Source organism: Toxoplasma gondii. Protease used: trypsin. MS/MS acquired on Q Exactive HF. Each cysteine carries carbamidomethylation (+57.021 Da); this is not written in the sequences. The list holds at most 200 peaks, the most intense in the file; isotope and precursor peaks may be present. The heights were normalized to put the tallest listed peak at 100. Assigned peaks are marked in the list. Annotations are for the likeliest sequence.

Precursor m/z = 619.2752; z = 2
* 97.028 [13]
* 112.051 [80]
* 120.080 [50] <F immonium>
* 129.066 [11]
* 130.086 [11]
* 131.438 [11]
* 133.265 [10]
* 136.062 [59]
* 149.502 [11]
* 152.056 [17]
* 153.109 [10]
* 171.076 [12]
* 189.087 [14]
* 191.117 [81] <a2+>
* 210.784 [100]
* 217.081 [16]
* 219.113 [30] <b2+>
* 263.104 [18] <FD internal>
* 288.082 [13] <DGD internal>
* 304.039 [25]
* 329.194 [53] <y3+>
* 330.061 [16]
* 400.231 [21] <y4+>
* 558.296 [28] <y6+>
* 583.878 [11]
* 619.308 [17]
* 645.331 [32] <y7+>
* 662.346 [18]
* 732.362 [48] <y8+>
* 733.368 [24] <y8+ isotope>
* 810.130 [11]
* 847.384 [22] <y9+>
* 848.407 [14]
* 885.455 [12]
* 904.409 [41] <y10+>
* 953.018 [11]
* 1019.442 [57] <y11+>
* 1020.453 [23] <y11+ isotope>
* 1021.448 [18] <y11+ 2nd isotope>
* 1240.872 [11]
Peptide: AFDGDSSSAAPGR - 0.99
Elemental formula: C50H76N16O21; Theoretical neutral mass: 1236.5371 Da; Precursor mass error: -1.0 ppm; Explained intensity: 52%; Cleavages seen: 8 of 12; Protein match: Uncharacterized protein (TGRH88_030190, A0A7J6K7B3); Precursor neutral mass: 1236.536 Da